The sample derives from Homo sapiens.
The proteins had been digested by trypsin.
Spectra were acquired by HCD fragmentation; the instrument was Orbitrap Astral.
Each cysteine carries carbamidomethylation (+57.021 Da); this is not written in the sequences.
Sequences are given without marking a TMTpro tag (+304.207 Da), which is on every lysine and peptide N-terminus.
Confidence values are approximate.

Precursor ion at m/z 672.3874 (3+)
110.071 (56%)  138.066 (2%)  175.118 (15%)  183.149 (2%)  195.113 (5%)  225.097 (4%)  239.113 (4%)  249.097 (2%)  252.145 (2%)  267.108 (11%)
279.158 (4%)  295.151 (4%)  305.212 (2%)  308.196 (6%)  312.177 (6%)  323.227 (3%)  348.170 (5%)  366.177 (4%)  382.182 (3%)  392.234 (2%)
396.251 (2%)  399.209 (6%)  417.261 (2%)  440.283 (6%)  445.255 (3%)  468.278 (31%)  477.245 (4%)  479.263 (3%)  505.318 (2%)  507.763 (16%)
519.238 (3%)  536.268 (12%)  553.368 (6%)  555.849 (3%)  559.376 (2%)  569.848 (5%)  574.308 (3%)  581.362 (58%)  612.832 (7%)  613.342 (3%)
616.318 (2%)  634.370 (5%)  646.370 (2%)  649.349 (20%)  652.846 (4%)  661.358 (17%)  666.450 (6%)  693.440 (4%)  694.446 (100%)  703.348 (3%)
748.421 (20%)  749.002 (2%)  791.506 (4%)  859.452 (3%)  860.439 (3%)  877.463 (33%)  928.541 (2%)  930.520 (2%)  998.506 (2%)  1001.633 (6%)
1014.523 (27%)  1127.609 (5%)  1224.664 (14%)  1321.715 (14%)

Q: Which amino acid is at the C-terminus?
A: The residue is arginine (R).

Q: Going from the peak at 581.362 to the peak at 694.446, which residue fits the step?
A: With a residue mass of 113.084, leucine or isoleucine (L/I) matches the gap of 113.084.

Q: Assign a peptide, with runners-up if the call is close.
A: YLLPPIHEVIHSHR
Conf.: near certain

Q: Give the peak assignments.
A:
| m/z | ion |
|---|---|
| 175.118 | y1+ |
| 312.177 | y2+ |
| 399.209 | y3+ |
| 536.268 | y4+ |
| 649.349 | y5+ |
| 748.421 | y6+ |
| 877.463 | y7+ |
| 1014.523 | y8+ |
| 507.763 | y8++ |
| 1127.609 | y9+ |
| 1224.664 | y10+ |
| 612.832 | y10++ |
| 1321.715 | y11+ |
| 661.358 | y11++ |
| 468.278 | b1+ |
| 581.362 | b2+ |
| 694.446 | b3+ |
| 791.506 | b4+ |
| 1001.633 | b6+ |
| 569.848 | b7++ |
| 634.370 | b8++ |
| 295.151 | y2-NH3+ |
| 382.182 | y3-NH3+ |
| 519.238 | y4-NH3+ |
| 859.452 | y7-H2O+ |
| 860.439 | y7-NH3+ |
| 652.846 | y11-NH3++ |
| 440.283 | a1+ |
| 553.368 | a2+ |
| 666.450 | a3+ |
| 195.113 | internal PP |
| 225.097 | internal HS |
| 239.113 | internal HE-CO |
| 249.097 | internal HE-H2O |
| 267.108 | internal HE |
| 308.196 | internal LPP |
| 366.177 | internal HEV |
| 445.255 | internal PPIH |
| 477.245 | internal PIHE |
| 479.263 | internal IHEV |
| 110.071 | imm H |
| 305.212 | tag ion |

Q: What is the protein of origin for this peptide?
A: Hyaluronan and proteoglycan link protein 2 (HAPLN2, Q9GZV7), residues 36 to 49.

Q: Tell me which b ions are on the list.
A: b1, b2, b3, b4, b6, b7 and b8.

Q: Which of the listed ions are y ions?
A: y1, y2, y3, y4, y5, y6, y7, y8, y9, y10 and y11.